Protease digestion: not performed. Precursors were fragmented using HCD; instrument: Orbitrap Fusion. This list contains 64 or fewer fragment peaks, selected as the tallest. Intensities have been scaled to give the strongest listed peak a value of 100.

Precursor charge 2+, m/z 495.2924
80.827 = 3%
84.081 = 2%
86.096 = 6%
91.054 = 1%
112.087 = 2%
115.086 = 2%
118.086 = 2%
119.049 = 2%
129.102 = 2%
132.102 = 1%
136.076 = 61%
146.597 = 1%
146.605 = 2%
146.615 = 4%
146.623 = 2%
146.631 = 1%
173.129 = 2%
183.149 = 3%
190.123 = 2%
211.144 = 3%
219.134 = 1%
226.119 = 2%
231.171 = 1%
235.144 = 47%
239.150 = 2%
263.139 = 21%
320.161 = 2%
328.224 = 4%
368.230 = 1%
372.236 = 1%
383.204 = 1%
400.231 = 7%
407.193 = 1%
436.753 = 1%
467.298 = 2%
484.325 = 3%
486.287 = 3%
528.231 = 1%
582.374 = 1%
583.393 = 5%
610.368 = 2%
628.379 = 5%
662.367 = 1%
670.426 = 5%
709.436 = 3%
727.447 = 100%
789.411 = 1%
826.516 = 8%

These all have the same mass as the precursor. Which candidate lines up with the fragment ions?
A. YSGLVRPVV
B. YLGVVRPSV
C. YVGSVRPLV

Choice C (YVGSVRPLV). The counts of b and y ions that match are 3 for A, 3 for B and 13 for C.

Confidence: 99%
Explained peaks:
mz,ion
86.096,immonium L/I
112.087,immonium R-NH3
118.086,y1
136.076,immonium Y
183.149,internal PL-CO
211.144,internal PL
231.171,y2
235.144,a2
263.139,b2
320.161,b3
328.224,y3
400.231,internal GSVR
407.193,b4
436.753,b8^2
467.298,y4-NH3
484.325,y4
486.287,prec-H2O^2
583.393,y5
662.367,b6
670.426,y6
709.436,y7-H2O
727.447,y7
826.516,y8